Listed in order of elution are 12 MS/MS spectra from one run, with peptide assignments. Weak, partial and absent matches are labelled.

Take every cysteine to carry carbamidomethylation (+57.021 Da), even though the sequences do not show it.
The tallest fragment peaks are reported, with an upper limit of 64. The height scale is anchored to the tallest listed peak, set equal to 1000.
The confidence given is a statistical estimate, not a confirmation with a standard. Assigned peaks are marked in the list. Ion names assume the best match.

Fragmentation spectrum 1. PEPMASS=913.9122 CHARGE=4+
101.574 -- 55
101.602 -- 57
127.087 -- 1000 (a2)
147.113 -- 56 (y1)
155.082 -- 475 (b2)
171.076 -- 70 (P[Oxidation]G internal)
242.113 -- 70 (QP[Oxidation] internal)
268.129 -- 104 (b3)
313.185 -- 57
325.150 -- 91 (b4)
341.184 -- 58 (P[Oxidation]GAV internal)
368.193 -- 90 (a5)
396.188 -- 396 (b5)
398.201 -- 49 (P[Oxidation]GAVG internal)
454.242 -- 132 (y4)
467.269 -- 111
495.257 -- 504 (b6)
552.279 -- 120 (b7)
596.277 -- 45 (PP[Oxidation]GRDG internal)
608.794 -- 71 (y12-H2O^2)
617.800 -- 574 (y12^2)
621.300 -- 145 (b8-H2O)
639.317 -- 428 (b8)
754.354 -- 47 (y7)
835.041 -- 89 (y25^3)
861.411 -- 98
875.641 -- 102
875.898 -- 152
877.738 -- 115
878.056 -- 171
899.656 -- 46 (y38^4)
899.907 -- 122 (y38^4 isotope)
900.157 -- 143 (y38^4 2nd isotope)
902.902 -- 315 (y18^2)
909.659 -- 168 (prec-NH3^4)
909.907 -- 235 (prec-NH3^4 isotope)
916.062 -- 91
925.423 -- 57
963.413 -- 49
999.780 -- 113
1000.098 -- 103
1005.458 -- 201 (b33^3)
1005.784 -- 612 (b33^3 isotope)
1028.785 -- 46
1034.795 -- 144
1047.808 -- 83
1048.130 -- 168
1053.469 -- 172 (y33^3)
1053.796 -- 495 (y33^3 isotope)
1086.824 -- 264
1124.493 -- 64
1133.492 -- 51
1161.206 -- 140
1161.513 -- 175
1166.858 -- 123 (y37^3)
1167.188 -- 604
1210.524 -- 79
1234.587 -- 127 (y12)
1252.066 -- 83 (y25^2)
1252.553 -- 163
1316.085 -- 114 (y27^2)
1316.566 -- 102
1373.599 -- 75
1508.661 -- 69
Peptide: GPP[Oxidation]GAVGSP[Oxidation]GVNGAP[Oxidation]GEAGRDGNP[Oxidation]GNDGPP[Oxidation]GRDGQP[Oxidation]GHK
Conf.: 0.35
Competing matches: anything else (0.65)

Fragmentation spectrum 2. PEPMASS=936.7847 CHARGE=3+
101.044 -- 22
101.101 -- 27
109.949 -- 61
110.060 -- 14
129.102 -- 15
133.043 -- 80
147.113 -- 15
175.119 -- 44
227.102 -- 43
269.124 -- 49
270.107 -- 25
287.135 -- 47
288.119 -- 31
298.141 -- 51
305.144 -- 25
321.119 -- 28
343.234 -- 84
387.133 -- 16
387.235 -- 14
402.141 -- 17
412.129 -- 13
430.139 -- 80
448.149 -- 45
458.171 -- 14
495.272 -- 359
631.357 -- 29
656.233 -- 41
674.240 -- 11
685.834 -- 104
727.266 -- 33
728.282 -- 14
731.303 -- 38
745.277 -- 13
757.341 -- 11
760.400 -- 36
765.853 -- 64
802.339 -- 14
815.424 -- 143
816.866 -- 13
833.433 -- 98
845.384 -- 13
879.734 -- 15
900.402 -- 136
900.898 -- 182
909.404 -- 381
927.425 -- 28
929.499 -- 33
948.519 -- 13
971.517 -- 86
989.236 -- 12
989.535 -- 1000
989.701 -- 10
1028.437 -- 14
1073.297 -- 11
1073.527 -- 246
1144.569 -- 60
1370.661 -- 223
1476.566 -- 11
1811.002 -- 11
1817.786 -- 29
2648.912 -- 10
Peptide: unknown

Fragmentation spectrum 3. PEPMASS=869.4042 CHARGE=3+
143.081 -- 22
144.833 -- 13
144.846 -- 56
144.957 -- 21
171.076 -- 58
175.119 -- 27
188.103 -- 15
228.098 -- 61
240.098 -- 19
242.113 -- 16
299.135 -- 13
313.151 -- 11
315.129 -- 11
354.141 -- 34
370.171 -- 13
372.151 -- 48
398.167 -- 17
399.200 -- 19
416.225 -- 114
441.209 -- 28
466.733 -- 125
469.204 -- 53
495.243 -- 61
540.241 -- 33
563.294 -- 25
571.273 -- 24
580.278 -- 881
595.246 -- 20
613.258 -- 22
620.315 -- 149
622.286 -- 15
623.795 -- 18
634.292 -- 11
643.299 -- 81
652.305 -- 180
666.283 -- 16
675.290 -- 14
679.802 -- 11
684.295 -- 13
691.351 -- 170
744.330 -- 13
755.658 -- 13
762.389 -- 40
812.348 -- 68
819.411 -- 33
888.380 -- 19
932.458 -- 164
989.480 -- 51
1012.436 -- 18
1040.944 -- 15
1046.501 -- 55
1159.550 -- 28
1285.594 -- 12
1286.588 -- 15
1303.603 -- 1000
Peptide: unassigned

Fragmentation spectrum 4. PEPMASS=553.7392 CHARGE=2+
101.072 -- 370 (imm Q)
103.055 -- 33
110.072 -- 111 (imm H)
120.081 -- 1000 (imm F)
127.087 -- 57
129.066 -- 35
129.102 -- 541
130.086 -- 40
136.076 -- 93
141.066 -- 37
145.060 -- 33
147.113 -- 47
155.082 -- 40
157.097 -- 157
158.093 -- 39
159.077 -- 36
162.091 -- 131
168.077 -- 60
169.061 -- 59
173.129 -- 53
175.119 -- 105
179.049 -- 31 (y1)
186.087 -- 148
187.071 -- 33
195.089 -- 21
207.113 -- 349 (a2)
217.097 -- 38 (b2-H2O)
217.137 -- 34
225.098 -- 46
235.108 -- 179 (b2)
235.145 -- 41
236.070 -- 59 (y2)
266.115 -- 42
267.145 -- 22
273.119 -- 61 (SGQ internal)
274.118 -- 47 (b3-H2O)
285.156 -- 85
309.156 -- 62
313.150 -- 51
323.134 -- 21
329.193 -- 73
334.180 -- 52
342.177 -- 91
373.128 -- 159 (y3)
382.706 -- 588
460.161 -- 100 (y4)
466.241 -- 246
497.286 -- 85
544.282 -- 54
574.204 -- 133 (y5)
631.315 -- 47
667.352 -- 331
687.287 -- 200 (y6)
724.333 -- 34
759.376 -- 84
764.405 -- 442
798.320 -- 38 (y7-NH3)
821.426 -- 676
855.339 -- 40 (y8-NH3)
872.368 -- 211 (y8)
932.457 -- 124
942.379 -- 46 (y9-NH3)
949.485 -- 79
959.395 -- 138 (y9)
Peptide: FSGQLNSHGC
Conf.: 0.99
Competing matches: -
Modified residues: only the fixed ones
Error: +2.5 ppm

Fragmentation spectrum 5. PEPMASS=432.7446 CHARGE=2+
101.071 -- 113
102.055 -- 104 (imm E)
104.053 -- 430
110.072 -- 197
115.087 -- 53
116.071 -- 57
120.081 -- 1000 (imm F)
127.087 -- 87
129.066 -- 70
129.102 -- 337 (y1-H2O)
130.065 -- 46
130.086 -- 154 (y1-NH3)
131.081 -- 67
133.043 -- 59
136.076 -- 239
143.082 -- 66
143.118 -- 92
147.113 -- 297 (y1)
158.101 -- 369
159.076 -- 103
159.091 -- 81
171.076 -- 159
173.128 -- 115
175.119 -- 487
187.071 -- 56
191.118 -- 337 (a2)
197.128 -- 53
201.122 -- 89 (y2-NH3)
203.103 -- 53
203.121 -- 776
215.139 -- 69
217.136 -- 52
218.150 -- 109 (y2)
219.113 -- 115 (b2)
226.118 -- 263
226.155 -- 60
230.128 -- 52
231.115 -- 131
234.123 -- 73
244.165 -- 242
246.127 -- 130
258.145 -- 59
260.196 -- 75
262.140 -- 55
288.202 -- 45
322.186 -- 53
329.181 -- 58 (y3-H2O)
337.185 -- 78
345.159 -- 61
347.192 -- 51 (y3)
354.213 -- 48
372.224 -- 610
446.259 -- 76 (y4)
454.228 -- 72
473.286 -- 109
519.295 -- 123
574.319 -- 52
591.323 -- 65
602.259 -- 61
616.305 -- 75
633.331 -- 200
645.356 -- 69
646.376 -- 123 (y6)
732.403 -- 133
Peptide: FATVVEAK
Conf.: 0.80
Competing matches: anything else (0.20)

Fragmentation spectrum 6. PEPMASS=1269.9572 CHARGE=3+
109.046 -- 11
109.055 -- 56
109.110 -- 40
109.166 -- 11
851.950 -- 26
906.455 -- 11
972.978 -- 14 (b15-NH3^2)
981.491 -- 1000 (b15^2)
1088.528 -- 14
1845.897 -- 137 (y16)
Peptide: KNIQDNRVHCCLYFISPFGHGLRPLDVEFM[Oxidation]K picked at isotope +1
Conf.: 0.10
Competing matches: KN[Deamidated]IQDNRVHCCLYFISPFGHGLRPLDVEFM[Oxidation]K (0.10); KNIQDN[Deamidated]RVHCCLYFISPFGHGLRPLDVEFM[Oxidation]K (0.10); KNIQDNRVHCCLYFISP[Oxidation]FGHGLRPLDVEFMK picked at isotope +1 (0.05); anything else (0.65)

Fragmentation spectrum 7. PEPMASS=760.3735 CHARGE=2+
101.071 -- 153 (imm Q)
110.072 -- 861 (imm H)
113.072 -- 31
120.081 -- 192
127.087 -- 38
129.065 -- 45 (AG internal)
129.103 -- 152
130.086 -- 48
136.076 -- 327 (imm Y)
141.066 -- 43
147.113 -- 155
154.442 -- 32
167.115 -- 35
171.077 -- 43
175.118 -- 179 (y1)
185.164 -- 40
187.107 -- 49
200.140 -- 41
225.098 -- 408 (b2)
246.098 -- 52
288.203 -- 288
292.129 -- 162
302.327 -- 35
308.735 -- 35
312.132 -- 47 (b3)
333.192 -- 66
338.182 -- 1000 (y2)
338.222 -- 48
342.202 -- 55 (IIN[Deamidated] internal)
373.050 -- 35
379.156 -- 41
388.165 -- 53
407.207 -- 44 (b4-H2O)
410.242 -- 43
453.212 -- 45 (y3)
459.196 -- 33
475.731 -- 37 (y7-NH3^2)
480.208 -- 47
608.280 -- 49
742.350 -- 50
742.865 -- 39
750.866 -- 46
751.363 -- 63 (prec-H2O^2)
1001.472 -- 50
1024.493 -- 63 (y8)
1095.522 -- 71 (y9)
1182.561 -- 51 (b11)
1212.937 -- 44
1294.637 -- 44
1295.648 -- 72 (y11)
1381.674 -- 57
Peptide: HSSLAGCQIIN[Deamidated]YR
Conf.: 0.99
Competing matches: -
Modified residues: deamidation on N11
Error: +5.0 ppm

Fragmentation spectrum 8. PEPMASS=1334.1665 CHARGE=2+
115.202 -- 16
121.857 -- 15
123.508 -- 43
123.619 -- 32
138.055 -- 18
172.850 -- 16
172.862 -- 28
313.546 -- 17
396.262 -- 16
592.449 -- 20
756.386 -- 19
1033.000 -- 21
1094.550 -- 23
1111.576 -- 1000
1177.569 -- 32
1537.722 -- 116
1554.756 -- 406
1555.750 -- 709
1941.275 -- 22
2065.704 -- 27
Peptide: unidentified

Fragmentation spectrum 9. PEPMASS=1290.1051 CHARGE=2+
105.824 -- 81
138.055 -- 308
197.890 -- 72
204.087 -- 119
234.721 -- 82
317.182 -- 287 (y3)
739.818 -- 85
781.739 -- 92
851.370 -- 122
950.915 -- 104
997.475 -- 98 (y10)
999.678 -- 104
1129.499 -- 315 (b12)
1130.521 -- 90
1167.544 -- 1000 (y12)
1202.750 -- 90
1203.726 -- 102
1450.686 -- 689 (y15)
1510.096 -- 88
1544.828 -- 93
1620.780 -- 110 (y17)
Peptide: MGATGPMGQQGIP[Oxidation]GIP[Oxidation]GPP[Oxidation]GPMGQP[Oxidation]GK
Conf.: 0.30
Competing matches: anything else (0.70)

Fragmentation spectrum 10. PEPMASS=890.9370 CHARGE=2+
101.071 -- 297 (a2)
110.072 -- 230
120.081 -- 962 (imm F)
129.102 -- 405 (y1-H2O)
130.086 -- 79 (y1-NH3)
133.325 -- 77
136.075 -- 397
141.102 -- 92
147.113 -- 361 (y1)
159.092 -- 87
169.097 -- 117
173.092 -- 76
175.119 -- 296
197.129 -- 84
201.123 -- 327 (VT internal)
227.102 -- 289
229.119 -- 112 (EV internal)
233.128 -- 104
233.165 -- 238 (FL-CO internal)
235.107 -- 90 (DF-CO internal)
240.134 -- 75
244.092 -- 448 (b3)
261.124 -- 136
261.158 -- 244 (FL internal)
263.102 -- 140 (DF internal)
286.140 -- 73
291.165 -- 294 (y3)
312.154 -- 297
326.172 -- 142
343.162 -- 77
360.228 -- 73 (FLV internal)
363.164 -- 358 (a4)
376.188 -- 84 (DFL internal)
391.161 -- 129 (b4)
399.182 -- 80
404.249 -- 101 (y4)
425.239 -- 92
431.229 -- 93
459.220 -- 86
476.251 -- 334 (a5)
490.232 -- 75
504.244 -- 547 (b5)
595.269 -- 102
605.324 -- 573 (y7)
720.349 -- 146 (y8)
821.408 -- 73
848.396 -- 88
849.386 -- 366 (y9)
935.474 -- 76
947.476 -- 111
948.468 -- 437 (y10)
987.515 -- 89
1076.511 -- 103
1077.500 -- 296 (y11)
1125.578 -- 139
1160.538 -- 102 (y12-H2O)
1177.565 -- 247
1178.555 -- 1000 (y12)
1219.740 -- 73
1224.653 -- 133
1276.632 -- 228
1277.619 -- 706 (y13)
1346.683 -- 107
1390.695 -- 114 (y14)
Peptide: GADFLVTEVEN[Deamidated]GGSLGSK
Conf.: 0.99
Competing matches: -
Modified residues: deamidation on N11
Error: +3.8 ppm

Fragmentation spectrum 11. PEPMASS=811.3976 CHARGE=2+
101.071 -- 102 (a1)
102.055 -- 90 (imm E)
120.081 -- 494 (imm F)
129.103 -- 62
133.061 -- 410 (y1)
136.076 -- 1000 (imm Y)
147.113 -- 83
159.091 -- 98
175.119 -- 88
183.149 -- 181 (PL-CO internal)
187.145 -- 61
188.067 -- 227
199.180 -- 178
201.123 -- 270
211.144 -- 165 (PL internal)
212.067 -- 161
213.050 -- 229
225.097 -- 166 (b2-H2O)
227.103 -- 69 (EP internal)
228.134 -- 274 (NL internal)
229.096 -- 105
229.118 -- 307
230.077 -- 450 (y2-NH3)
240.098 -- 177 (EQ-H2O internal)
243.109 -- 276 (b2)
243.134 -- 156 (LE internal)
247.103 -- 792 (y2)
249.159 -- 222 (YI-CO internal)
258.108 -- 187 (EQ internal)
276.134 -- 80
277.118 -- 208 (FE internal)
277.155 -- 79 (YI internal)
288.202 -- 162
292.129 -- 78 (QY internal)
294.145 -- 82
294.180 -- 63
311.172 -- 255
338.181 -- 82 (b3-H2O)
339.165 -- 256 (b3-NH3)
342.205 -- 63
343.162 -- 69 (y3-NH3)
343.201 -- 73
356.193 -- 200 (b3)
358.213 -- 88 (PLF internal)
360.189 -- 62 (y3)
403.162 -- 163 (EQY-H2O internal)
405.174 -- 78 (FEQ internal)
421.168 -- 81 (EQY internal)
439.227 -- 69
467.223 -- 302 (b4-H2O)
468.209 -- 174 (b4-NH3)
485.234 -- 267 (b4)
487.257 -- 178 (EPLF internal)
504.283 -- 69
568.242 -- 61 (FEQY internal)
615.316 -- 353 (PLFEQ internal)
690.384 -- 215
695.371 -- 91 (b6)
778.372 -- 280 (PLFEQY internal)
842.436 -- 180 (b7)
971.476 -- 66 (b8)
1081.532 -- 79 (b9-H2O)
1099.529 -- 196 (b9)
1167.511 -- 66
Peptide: QNLEPLFEQYINN
Conf.: 0.99
Competing matches: -
Modified residues: none
Error: +1.4 ppm

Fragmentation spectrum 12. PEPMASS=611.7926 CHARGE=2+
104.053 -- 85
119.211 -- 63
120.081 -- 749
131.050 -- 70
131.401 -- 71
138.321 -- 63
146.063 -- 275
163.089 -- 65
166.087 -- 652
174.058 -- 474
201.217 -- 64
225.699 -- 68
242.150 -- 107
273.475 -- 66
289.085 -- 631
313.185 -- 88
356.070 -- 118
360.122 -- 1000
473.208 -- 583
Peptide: no peptide assigned

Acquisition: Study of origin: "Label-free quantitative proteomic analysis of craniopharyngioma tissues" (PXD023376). This sample is of Homo sapiens origin. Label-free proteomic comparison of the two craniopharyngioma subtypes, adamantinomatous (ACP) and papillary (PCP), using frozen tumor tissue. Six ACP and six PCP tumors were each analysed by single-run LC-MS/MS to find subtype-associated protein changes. Frozen tumor tissue digested with trypsin; label-free nanoLC-MS/MS on Ultimate 3000 RSLC with EASY-Spray C18 50 cm column coupled to Q Exactive Plus, data-dependent top-15 HCD acquisition. Conditions of this sample: material: tumor tissue; clinical group: papillary craniopharyngioma. Digest: trypsin. The fragmentation method was HCD, and the measurements were made on Q Exactive Plus.